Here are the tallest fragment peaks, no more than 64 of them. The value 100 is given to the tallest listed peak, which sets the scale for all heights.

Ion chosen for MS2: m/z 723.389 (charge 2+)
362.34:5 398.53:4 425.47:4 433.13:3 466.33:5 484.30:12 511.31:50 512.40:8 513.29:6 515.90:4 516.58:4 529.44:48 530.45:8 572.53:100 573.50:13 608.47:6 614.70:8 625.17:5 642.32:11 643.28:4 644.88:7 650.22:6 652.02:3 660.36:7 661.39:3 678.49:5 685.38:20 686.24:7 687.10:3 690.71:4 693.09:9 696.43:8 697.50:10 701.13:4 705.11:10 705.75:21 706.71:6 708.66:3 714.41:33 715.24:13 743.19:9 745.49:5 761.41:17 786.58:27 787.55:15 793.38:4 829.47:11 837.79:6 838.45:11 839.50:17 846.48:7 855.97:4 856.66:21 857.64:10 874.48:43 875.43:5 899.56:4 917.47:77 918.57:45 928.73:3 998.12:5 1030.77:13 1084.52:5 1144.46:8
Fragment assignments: 362.34 (y4); 572.53 (y6); 685.38 (y7); 786.58 (y8); 917.47 (y9); 1030.77 (y10); 515.90 (y10(2+)); 529.44 (b5); 660.36 (b6); 761.41 (b7); 874.48 (b8); 1084.52 (b10); 899.56 (y9-H2O); 511.31 (b5-H2O); 642.32 (b6-H2O); 846.48 (a8); 714.41 (p-H2O(2+)); 530.45 (b5 M+1); 573.50 (y6 M+1); 661.39 (b6 M+1); 686.24 (y7 M+1); 787.55 (y8 M+1); 875.43 (b8 M+1); 918.57 (y9 M+1)
Ranked matches:
  EATNIMTLPITGGK, very high
Mods: none
Molecular formula: C62H108N16O21S
Theoretical neutral mass: 1444.7596 Da
Intensity explained: 66%
Backbone bonds with an ion: 6 of 13
Source protein: Carbamoyl-phosphate synthase large subunit (SAMN02745229_01268, A0A1M5X469)
Protein positions: 857-870
Organism: Butyrivibrio fibrisolvens

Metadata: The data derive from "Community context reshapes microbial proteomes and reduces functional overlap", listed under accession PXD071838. Digestion: trypsin. Fragmentation method: CID. Fragment m/z values are accurate only to about 0.5.